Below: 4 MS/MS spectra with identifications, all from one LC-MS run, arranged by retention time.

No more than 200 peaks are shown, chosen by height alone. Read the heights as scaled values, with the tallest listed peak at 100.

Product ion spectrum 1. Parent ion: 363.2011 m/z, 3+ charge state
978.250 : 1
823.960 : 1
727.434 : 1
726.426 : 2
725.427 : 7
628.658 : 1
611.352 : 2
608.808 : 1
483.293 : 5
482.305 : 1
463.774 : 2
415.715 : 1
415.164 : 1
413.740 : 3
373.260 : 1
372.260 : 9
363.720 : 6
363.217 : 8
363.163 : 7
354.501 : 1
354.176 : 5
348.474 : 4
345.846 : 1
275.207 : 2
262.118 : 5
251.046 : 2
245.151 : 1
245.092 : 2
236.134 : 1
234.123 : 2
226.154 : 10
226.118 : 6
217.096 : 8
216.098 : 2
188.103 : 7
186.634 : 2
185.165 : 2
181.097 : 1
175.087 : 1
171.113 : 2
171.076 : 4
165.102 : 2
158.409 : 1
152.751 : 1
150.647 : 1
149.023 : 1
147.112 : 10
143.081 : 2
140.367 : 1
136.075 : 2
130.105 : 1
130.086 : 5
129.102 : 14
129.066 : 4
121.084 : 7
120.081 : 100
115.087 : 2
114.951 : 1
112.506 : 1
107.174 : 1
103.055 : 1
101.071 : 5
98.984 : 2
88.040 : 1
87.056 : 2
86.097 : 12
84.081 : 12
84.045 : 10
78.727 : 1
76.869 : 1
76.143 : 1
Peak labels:
ion	m/z
y_1 +K	147.112
y_2 +K	275.207
y_3 +P	372.260
y_3++	186.634
y_6 +PQQ	725.427
y_7++ +T	413.740
b_2 +FN	262.118
y_1-H2O	129.102
y_1-NH3	130.086
y_4-H2O	482.305
y_4-NH3	483.293
y_5-NH3	611.352
b_2-NH3	245.092
a_2	234.123
internal NT-CO	188.103
internal NT	216.098
internal PQ	226.118
internal PK	226.154
internal PQQ	354.176
Q-NH3 immonium	84.045
K-NH3 immonium	84.081
N immonium	87.056
Q immonium	101.071
F immonium	120.081
F immonium iso1	121.084
y_1-H2O iso1	130.105
y_3 iso1	373.260
y_6 iso1	726.426
y_6 iso2	727.434
Top candidate: FNTPQQPKK (prob. 99%)
Error: -0.7 ppm
Bond coverage: 5 of 8

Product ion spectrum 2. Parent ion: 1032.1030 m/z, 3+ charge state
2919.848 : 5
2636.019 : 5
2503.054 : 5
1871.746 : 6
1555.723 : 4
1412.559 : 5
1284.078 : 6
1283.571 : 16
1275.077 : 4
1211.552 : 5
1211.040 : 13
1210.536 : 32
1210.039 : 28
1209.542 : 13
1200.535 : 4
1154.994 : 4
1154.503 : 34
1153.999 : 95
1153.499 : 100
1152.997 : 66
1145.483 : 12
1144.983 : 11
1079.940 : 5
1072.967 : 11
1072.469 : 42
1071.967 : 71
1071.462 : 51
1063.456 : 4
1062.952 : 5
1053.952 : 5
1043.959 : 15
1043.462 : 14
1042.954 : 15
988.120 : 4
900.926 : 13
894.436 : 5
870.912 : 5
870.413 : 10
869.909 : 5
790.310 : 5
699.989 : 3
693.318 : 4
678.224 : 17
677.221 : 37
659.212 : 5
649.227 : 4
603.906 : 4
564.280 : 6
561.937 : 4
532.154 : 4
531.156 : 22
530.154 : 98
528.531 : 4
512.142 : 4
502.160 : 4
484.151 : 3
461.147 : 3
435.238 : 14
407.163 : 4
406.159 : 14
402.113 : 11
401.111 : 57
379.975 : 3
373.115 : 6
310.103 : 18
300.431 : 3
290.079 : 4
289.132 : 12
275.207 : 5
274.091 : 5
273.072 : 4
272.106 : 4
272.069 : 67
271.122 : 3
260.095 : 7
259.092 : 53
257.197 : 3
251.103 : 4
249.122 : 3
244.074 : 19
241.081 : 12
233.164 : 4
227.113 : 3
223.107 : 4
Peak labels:
ion	m/z
y_2 +KK	275.207
y_3 +C[Carbamidomethyl]	435.238
y_4 +E	564.280
y_5 +E	693.318
y_14++	869.909
y_17++ +GC[Carbamidomethyl]E	1042.954
y_18++ +G	1071.462
y_19++ +Y	1152.997
y_20++ +I	1209.542
b_2 +[Gln->pyro-Glu]-QC[Carbamidomethyl]	272.069
b_3 +E	401.111
b_4 +E	530.154
b_5 +F	677.221
b_6 +I	790.310
y_2-H2O	257.197
y_18-NH3++	1062.952
y_20-H2O++	1200.535
b_4-H2O	512.142
b_5-H2O	659.212
a_2	244.074
a_3	373.115
a_4	502.160
a_5	649.227
internal EE-H2O	241.081
internal EE	259.092
internal C[Carbamidomethyl]K	289.132
internal C[Carbamidomethyl]E	290.079
internal EEF	406.159
internal C[Carbamidomethyl]EGN	461.147
internal EE iso1	260.095
b_2 iso1	273.072
b_3 iso1	402.113
internal EEF iso1	407.163
b_4 iso1	531.156
b_5 iso1	678.224
y_14++ iso1	870.413
y_14++ iso2	870.912
y_17++ iso1	1043.462
y_17++ iso2	1043.959
y_18-NH3++ iso1	1063.456
y_18++ iso1	1071.967
y_18++ iso2	1072.469
y_18++ iso3	1072.967
y_19++ iso1	1153.499
y_19++ iso2	1153.999
y_19++ iso3	1154.503
y_20++ iso1	1210.039
y_20++ iso2	1210.536
y_20++ iso3	1211.040
Top candidate: [Gln->pyro-Glu]-QC[Carbamidomethyl]EEFIYGGC[Carbamidomethyl]EGNQNRFESLEEC[Carbamidomethyl]KK (prob. 99%)
Error: -1.0 ppm
Bond coverage: 12 of 24

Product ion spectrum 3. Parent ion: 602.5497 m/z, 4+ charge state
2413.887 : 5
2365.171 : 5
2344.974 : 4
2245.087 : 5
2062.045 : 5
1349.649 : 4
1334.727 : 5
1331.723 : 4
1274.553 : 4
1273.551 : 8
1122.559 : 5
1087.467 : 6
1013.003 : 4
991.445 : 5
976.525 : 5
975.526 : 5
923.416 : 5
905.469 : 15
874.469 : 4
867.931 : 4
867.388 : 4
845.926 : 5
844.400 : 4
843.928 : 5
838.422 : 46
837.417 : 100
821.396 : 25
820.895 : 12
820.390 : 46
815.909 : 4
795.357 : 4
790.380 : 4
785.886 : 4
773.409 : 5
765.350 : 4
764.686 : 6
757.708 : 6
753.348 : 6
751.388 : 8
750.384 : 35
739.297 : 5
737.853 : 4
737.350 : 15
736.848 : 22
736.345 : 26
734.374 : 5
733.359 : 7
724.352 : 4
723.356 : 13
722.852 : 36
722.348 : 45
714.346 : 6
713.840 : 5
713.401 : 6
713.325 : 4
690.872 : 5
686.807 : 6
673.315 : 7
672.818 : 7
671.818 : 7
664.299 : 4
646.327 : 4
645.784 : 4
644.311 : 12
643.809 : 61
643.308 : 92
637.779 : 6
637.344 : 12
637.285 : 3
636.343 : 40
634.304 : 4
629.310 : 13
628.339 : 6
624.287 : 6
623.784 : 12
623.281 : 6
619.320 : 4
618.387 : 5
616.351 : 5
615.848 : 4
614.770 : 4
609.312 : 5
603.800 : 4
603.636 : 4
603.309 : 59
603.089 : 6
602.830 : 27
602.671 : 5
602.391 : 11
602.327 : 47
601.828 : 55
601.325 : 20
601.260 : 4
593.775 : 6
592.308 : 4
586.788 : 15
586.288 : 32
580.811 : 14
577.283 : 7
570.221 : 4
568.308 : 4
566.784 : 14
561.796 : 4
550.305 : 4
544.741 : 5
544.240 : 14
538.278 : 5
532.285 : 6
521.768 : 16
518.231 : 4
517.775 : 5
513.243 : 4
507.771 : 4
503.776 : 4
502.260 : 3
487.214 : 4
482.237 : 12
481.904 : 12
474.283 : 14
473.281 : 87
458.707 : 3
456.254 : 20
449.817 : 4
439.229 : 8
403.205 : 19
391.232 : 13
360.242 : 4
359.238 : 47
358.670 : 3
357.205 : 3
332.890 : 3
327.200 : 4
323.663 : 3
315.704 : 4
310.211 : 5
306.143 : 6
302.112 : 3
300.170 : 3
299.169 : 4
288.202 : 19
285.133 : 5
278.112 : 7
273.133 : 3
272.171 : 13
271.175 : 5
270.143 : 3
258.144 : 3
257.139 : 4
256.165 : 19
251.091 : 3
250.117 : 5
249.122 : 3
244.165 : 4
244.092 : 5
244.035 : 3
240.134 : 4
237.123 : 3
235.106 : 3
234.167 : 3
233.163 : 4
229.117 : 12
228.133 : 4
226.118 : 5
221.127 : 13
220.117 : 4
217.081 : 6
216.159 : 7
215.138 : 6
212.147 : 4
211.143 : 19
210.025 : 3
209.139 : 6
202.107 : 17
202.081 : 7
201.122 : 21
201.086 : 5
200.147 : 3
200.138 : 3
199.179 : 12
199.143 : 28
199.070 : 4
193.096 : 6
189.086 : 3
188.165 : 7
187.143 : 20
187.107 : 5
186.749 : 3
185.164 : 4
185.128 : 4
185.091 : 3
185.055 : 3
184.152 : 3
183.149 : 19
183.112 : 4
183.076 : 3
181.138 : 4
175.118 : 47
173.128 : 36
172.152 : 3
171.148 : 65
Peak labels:
ion	m/z
y_1 +R	175.118
y_2 +L	288.202
y_3 +A	359.238
y_4 +N	473.281
y_5 +Y	636.343
y_6 +N	750.384
y_7 +S	837.417
y_9 +WV	1122.559
b_2 +VV	199.143
b_3 +G	256.165
b_9	905.469
b_10++ +H	521.768
b_11++ +E	586.288
b_12++ +N	643.308
b_13++ +W	736.345
b_14++ +V	785.886
y_2-NH3	271.175
y_4-NH3	456.254
y_5-NH3	619.320
y_6-NH3	733.359
y_7-NH3	820.390
b_8-NH3	773.409
b_11-H2O++	577.283
b_12-H2O++	634.304
a_2	171.148
internal AL	185.128
internal SV	187.107
internal SN	202.081
internal EN	244.092
internal NY-CO	250.117
internal NY	278.112
internal NAL	299.169
a_2 iso1	172.152
b_2 iso1	200.147
y_3 iso1	360.242
y_4 iso1	474.283
b_11++ iso1	586.788
y_5 iso1	637.344
b_12++ iso1	643.809
b_12++ iso2	644.311
b_13++ iso1	736.848
b_13++ iso2	737.350
b_13++ iso3	737.853
y_6 iso1	751.388
y_7-NH3 iso1	821.396
y_7 iso1	838.422
Top candidate: VVGYKGSVDHENWVSNYNALR (prob. 99%)
Error: -0.8 ppm
Bond coverage: 14 of 20

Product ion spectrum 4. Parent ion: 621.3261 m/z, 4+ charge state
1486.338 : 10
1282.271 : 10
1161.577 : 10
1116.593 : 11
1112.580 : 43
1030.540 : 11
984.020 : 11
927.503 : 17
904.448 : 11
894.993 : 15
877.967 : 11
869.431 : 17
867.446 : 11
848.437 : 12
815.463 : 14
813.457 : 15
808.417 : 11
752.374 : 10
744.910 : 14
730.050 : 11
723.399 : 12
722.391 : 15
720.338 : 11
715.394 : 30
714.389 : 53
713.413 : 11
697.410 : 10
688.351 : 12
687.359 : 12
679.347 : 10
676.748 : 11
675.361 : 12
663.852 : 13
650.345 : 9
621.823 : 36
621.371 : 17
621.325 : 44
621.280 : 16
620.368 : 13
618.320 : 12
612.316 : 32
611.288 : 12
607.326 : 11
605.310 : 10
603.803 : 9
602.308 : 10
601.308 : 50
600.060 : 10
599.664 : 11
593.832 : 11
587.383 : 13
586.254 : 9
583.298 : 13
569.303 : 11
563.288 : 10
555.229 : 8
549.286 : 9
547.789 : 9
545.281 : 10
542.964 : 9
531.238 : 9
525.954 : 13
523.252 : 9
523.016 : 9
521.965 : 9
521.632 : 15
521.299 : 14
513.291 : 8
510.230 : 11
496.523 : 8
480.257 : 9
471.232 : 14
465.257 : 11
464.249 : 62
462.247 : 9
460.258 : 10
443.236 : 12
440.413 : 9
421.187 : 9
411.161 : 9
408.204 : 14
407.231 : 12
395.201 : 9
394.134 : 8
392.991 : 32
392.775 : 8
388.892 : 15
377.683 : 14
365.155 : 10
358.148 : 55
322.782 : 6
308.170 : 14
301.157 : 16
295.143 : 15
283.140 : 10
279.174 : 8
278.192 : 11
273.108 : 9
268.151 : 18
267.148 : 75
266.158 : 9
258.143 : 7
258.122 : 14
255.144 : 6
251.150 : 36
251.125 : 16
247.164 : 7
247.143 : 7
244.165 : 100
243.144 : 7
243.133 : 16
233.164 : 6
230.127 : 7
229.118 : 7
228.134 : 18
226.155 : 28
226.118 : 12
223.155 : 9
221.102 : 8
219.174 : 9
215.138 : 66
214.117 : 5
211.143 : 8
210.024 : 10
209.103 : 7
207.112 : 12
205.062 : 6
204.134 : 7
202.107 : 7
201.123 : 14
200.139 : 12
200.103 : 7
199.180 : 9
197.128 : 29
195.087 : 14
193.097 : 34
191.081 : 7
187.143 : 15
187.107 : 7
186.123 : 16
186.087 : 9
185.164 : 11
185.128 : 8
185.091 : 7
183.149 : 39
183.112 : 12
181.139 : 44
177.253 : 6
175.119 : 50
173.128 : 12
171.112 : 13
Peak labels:
ion	m/z
y_2 +PK	244.165
y_3 +Y	407.231
y_4 +G	464.249
y_5 +H	601.308
y_5++	301.157
y_6 +L	714.389
y_7 +V	813.457
y_8 +N	927.503
y_10 +GQ	1112.580
b_2 +FF	295.143
b_4 +KG	480.257
b_6 +NK	722.391
b_7++ +Y	443.236
y_2-H2O	226.155
b_4-H2O	462.247
b_7-H2O	867.446
b_10-H2O++	612.316
a_2	267.148
internal LHG	308.170
internal HGY	358.148
internal YWA	421.187
internal LHGY	471.232
a_2 iso1	268.151
y_5 iso1	602.308
y_6 iso1	715.394
b_6 iso1	723.399
Top candidate: FFKGNKYWAVQGQNVLHGYPK selected as M+1 (prob. 90%)
Bond coverage: 12 of 20

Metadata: The sample derives from Homo sapiens. Sample conditions: strain: MDA-MB-231; material: conditioned medium (secretome); method: SILAC, Q Exactive. The proteins were cleaved with trypsin. The experiment used HCD for fragmentation.